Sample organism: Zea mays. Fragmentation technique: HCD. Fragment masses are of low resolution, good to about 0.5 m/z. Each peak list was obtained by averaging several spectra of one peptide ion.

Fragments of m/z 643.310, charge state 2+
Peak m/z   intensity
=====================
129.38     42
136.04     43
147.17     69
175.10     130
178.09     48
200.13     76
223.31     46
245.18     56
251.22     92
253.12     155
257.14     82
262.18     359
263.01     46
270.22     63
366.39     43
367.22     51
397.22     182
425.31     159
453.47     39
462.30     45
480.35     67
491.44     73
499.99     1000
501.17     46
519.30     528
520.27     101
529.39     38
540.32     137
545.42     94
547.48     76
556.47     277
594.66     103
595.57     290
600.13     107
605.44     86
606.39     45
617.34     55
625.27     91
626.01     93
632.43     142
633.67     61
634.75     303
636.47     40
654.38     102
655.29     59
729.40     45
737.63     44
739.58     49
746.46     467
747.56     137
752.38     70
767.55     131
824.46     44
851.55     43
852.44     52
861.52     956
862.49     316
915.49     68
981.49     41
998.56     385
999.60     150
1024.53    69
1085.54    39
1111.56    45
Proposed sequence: SSLHDNIGAESR
Reliability: 99%
PTMs: none; Explained intensity: 73%; Bonds covered: 8 of 11; Order taken from the database: S2-L3, A9-E10, S11-R12
Fragment matches:
  147.17 a2
  175.10 b2 or y1
  245.18 y2-NH3
  262.18 y2
  270.22 b3-H2O
  397.22 a4
  425.31 b4
  462.30 y4
  499.99 y9++
  519.30 y5
  520.27 y5 isotope
  540.32 b5
  556.47 y10++ or b11++
  600.13 y11++
  632.43 y6
  634.75 precursor-H2O++
  636.47 b6-H2O
  654.38 b6
  729.40 y7-NH3
  746.46 y7
  747.56 y7 isotope
  767.55 b7
  824.46 b8
  861.52 y8
  862.49 y8 isotope
  981.49 y9-NH3
  998.56 y9
  999.60 y9 isotope
  1024.53 b10